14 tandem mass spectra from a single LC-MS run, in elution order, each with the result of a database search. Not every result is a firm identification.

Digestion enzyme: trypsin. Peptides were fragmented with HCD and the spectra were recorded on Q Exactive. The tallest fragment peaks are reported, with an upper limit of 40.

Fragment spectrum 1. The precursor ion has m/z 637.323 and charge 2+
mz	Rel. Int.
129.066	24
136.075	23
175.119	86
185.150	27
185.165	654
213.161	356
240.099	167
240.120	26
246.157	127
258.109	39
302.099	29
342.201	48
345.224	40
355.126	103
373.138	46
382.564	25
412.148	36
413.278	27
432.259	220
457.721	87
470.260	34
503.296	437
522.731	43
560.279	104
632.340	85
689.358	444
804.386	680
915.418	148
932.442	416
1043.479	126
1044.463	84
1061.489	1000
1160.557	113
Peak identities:
y1 175.119
y2 246.157
y3 345.224
y4 432.259
y5 503.296
y6 632.340
y7 689.358
y8 804.386
y9 932.442
y10 1061.489
y11 1160.557
b2 213.161
b3 342.201
b4 470.260
y9-NH3 915.418
y9-H2O 2+ 457.721
y10-H2O 1043.479
y10-NH3 1044.463
y10-NH3 2+ 522.731
a2 185.165
EQ-H2O internal 240.099
EQ internal 258.109
DGE internal 302.099
EQD-H2O internal 355.126
EQD internal 373.138
Candidate: IVEQDGEASVAR
Probability: 99%
Cleavages seen: 11 of 11 | Observed mass: 1272.631 Da

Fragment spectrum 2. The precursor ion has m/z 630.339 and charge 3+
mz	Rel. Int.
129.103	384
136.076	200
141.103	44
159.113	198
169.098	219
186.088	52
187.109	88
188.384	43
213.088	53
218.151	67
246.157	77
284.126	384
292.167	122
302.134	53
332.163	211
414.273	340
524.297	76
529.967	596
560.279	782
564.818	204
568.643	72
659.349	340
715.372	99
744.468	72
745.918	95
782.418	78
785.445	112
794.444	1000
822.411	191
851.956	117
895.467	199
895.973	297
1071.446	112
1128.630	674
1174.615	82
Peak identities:
y2 218.151
y3 2+ 159.113
y4 414.273
y7 744.468
y11 1128.630
y11 2+ 564.818
y14 2+ 745.918
y15 2+ 794.444
y15 3+ 529.967
y16 2+ 851.956
y17 2+ 895.467
b2 187.109
b3 302.134
y1-H2O 129.103
y15-H2O 2+ 785.445
b2-H2O 169.098
b3-H2O 284.126
DP internal 213.088
YK internal 292.167
PAY internal 332.163
immonium Y 136.076
y17 2+ isotope 895.973
Candidate: VSDPAYKPSEATTKPVAK
Probability: 99%
Cleavages seen: 9 of 17 | Observed mass: 1887.995 Da

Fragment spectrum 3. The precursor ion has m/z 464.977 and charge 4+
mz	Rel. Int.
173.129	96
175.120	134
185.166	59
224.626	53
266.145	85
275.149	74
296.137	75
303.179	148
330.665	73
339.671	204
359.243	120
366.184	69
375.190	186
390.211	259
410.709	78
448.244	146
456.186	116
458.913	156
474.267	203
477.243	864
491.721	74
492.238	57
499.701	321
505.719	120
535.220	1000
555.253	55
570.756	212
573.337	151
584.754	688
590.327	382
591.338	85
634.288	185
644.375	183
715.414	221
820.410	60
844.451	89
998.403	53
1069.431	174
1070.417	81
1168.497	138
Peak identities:
y1 175.120
y3 303.179
y4 390.211
y5 477.243
y6 590.327
b3 296.137
b10 998.403
b10 2+ 499.701
b11 1069.431
b11 2+ 535.220
b12 1168.497
b12 2+ 584.754
b13 2+ 634.288
Candidate: SAHGDSRDGDAVVISSGAR
Probability: 99%
Cleavages seen: 9 of 18 | Observed mass: 1855.879 Da
Apparently also in the isolation window: RPGHTEAAVDLAR/3 at m/z 464.92, with y3 359.243, b4 448.244, y4 474.267, y5 573.337, y6 644.375, y7 715.414, b8 820.410, y8 844.451

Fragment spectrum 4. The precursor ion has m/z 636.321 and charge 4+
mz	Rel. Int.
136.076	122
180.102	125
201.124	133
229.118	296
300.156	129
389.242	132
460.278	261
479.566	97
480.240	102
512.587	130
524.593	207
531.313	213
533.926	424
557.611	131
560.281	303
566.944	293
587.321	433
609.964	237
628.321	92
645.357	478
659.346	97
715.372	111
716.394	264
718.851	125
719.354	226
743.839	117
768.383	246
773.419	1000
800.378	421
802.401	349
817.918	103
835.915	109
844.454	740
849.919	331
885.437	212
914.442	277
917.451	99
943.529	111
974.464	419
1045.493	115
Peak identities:
y3 389.242
y4 460.278
y5 531.313
y6 645.357
y7 716.394
y8 773.419
y9 844.454
y10 943.529
b12 2+ 718.851
b12 3+ 479.566
b13 2+ 800.378
b13 3+ 533.926
b14 2+ 849.919
b14 3+ 566.944
b15 2+ 885.437
y6-NH3 628.321
immonium Y 136.076
Candidate: IM[+15.9949]ELHHDKHHAAYVAGANAALEK
Probability: 90%
Cleavages seen: 9 of 22 | Observed mass: 2541.255 Da

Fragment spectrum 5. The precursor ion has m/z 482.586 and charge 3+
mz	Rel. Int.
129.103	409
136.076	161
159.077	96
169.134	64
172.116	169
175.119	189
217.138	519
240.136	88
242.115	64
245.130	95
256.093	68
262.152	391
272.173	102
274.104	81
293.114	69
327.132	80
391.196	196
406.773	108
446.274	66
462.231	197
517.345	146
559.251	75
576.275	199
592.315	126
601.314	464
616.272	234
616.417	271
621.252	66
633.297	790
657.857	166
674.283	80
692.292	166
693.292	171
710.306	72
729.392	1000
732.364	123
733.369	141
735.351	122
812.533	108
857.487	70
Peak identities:
y1 175.119
y6 729.392
y7 857.487
y11 2+ 601.314
y12 2+ 657.857
b2 245.130
y11-H2O 2+ 592.315
a2 217.138
GTD-H2O internal 256.093
GTD internal 274.104
Candidate: MLGTDAKPTQVER
Probability: 90%
Cleavages seen: 5 of 12 | Observed mass: 1444.736 Da

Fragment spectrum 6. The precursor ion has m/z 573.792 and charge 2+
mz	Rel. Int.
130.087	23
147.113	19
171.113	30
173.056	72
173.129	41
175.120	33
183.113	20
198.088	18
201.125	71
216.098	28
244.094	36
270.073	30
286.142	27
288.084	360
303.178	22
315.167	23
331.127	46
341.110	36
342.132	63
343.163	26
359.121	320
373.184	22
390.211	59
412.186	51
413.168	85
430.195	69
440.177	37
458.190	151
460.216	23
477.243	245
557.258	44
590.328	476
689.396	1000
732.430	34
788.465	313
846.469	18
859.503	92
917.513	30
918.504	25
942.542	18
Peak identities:
y1 175.120
y3 303.178
y4 390.211
y5 477.243
y6 590.328
y7 689.396
y8 788.465
y9 859.503
b2 173.056
b3 288.084
b4 359.121
b5 458.190
b6 557.258
y4-NH3 373.184
y5-NH3 460.216
b3-H2O 270.073
b4-H2O 341.110
b5-H2O 440.177
a4 331.127
a5 430.195
AV internal 171.113
IS-CO internal 173.129
IS-H2O internal 183.113
SGA-H2O internal 198.088
IS internal 201.125
SGA internal 216.098
GDA internal 244.094
DAV internal 286.142
GDAV internal 343.163
Candidate: DGDAVVISSGAR
Probability: 99%
Cleavages seen: 9 of 11 | Observed mass: 1145.569 Da

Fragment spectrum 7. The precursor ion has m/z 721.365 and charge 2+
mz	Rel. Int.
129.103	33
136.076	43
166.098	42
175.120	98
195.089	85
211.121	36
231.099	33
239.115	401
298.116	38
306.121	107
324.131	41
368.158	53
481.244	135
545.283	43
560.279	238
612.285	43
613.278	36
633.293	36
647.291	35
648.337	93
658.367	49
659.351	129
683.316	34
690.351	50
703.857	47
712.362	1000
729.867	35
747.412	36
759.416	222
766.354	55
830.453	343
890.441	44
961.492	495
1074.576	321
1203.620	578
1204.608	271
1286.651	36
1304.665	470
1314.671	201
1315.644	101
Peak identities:
y1 175.120
y4 545.283
y5 658.367
y6 759.416
y7 830.453
y8 961.492
y9 1074.576
y10 1203.620
y11 1304.665
b2 239.115
b3 368.158
b4 481.244
b5 612.285
b6 683.316
y11-H2O 1286.651
b7-H2O 766.354
a2 211.121
parent-H2O 2+ 712.362
TE internal 231.099
Candidate: HTEIMATINQQR
Probability: 99%
Cleavages seen: 9 of 11 | Observed mass: 1440.715 Da

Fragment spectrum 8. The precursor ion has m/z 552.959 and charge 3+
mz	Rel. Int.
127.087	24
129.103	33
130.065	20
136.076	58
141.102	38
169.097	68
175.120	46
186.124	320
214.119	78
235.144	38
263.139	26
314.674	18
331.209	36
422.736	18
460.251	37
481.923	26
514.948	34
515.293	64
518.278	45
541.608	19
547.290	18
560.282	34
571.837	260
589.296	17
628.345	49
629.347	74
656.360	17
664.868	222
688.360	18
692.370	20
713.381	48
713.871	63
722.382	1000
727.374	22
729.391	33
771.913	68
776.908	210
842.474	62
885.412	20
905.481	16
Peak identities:
y1 175.120
y3 331.209
y4 460.251
y5 589.296
y6 688.360
y7 2+ 422.736
y9 2+ 515.293
y10 2+ 571.837
y11 2+ 629.347
y12 2+ 664.868
y13 2+ 722.382
y13 3+ 481.923
y14 2+ 771.913
y14 3+ 514.948
b2 214.119
y12-NH3 2+ 656.360
y13-H2O 2+ 713.381
y13-NH3 2+ 713.871
a2 186.124
parent-NH3 3+ 547.290
Candidate: NVDADLGKRVEEGVR
Probability: 99%
Cleavages seen: 12 of 14 | Observed mass: 1655.855 Da

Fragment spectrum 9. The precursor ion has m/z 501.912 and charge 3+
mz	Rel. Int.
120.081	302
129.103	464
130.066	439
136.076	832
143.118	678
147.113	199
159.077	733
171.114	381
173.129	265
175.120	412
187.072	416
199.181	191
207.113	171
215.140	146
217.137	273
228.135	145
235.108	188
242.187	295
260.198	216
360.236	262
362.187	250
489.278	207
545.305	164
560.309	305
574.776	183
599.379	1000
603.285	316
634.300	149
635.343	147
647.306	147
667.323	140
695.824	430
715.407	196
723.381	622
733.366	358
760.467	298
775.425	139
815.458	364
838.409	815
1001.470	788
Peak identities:
y1 175.120
y3 360.236
y4 489.278
y6 723.381
y7 838.409
y8 1001.470
y9 2+ 574.776
y10 2+ 603.285
y13 2+ 695.824
b2 171.114
b3 228.135
a2 143.118
EG-CO internal 159.077
EG internal 187.072
YA-CO internal 207.113
YA internal 235.108
immonium F 120.081
immonium Y 136.076
Candidate: LGGAGFYDYAEGKR
Probability: 99%
Cleavages seen: 11 of 13 | Observed mass: 1502.714 Da

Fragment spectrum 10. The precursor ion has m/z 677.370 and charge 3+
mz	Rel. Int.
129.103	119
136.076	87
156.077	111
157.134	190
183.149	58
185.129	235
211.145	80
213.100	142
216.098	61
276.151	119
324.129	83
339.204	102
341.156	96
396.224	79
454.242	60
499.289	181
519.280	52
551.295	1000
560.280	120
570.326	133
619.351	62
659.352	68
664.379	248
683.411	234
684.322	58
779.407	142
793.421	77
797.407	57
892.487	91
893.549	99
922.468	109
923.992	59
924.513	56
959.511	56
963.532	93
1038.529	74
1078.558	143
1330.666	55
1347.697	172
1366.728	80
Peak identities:
y5 551.295
y5 2+ 276.151
y6 664.379
y7 793.421
b2 185.129
b13 1366.728
a2 157.134
Candidate: ALVQALNLDDLAEIFTAGR
Probability: 60%
Close rivals: something unlisted (40%)
Observed mass: 2029.088 Da
Apparently also in the isolation window: M[+15.9949]EDALDNYVIR/2 at m/z 677.82, with y6 779.407, y7 892.487, y8 963.532, y9 1078.558

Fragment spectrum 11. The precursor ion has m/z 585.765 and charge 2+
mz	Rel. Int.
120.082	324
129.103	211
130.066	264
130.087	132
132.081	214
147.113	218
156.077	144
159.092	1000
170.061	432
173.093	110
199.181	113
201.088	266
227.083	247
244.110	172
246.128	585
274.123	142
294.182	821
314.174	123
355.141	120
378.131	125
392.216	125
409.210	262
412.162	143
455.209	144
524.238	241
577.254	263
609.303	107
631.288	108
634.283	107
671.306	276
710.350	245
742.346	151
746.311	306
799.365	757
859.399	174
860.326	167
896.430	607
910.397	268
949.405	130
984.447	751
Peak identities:
y1 147.113
y2 294.182
y3 409.210
y4 524.238
y5 671.306
y6 742.346
y7 799.365
y9 984.447
b2 244.110
y1-H2O 129.103
y1-NH3 130.087
y8-NH3 910.397
y8-H2O 2+ 455.209
b3-NH3 355.141
b4-NH3 412.162
b8-NH3 860.326
parent-NH3 2+ 577.254
FDD internal 378.131
immonium F 120.082
immonium W 159.092
Candidate: WGQGAFDDFK
Probability: 99%
Cleavages seen: 9 of 9 | Observed mass: 1169.515 Da

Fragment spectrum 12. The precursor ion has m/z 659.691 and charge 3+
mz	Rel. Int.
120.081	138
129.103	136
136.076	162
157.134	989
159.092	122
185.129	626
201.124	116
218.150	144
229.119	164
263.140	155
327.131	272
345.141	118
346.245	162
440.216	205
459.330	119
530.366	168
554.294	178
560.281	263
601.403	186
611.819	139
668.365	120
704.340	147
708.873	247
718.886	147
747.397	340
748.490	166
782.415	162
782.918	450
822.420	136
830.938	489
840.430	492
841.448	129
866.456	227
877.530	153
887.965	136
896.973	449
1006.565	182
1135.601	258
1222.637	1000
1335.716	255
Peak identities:
y2 218.150
y3 346.245
y4 459.330
y5 530.366
y6 601.403
y9 1006.565
y10 1135.601
y11 1222.637
y11 2+ 611.819
y12 1335.716
y12 2+ 668.365
y13 2+ 718.886
y14 2+ 747.397
y15 2+ 782.918
y16 2+ 840.430
y17 2+ 896.973
b2 185.129
y1-H2O 129.103
y2-NH3 201.124
y17-H2O 2+ 887.965
a2 157.134
LD internal 229.119
DAGT internal 345.141
immonium F 120.081
Candidate: ALLDAGTISEEEFAALKAK
Probability: 99%
Cleavages seen: 14 of 18 | Observed mass: 1976.051 Da

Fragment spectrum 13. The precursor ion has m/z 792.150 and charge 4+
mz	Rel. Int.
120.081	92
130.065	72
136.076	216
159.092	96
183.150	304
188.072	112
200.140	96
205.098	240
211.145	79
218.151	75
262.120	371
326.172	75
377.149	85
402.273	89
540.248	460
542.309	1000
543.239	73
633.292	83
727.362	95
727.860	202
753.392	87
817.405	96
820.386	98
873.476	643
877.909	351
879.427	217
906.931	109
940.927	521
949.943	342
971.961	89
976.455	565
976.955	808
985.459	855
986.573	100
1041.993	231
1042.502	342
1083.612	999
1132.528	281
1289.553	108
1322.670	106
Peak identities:
y2 218.151
y4 402.273
y8 873.476
y9 986.573
y10 1083.612
y10 2+ 542.309
b12 1322.670
b13 2+ 727.362
b14 2+ 820.386
b15 2+ 877.909
b17 2+ 949.943
b18 2+ 985.459
b19 2+ 1041.993
y2-H2O 200.140
b17-H2O 2+ 940.927
b18-H2O 2+ 976.455
b18-NH3 2+ 976.955
PL-CO internal 183.150
PL internal 211.145
PID internal 326.172
immonium F 120.081
immonium W 159.092
b19 2+ isotope 1042.502
Candidate: VDAGRNPLFQSHMWDGSAIPIDENLAIAK
Probability: 90%
Cleavages seen: 11 of 28 | Observed mass: 3164.571 Da

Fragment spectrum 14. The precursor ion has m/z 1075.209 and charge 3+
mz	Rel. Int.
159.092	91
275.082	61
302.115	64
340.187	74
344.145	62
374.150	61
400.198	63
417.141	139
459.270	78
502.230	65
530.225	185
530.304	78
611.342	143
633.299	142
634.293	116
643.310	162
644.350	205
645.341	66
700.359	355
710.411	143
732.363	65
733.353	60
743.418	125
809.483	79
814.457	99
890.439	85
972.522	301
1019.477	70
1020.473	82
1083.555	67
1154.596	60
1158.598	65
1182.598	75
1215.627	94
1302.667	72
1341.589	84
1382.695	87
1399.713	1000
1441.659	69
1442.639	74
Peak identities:
y4 459.270
y5 530.304
y6 644.350
y7 743.418
y8 814.457
y10 972.522
y11 1158.598
y12 1215.627
y13 1302.667
y14 1399.713
y14 2+ 700.359
b3 344.145
b4 530.225
b5 643.310
b9 1083.555
y14-NH3 1382.695
a4 502.230
GC[+57.0215]G internal 275.082
DW internal 302.115
PLE internal 340.187
VGC[+57.0215]G internal 374.150
DDW internal 417.141
PLETAV internal 611.342
immonium W 159.092
Candidate: IDDWLPLETAVVVGC[+57.0215]GVPSGWGTAVNAGNLR
Probability: 99%
Cleavages seen: 14 of 30 | Observed mass: 3222.605 Da